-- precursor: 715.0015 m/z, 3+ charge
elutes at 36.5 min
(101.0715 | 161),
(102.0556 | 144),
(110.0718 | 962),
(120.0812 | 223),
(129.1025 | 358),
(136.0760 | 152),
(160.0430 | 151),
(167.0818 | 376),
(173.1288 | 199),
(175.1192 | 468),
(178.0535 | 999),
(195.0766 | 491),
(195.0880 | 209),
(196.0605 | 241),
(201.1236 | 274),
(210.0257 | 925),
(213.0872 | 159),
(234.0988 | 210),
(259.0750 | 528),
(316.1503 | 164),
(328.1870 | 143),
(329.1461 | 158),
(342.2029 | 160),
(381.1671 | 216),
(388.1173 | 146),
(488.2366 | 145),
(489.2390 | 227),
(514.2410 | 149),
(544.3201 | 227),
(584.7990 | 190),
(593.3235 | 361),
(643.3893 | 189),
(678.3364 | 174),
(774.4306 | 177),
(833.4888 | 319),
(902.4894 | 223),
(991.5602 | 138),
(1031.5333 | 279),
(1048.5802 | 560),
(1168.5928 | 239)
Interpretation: EM(+15.99)EDNVLQHEQMVQQLR (0.90)
Modified residues: oxidation on M2 | Chemical formula: C87H143N27O32S2 | Share of listed intensity explained: 36% | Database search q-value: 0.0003 | Stretches of unproven order: E1-Q8, Q14-L16
Fragment matches:
imm Q	101.07
a1	102.06
imm H	110.07
y1	175.12
b2-CH4SO	213.09
b2-H2O	259.08
int DNV	329.15
b3-H2O	388.12
y4	544.32
y9++	584.80
y5	643.39
y6	774.43
y7	902.49
y8	1031.53
y9	1168.59

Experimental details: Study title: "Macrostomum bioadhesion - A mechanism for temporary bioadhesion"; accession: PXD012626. The analysed material came from Macrostomum lignano. The sample: strain: DV1; material: tail tissue; extract: deglycosylated. The enzyme used for digestion was trypsin. Fragment spectra were generated by HCD and measured on Q Exactive.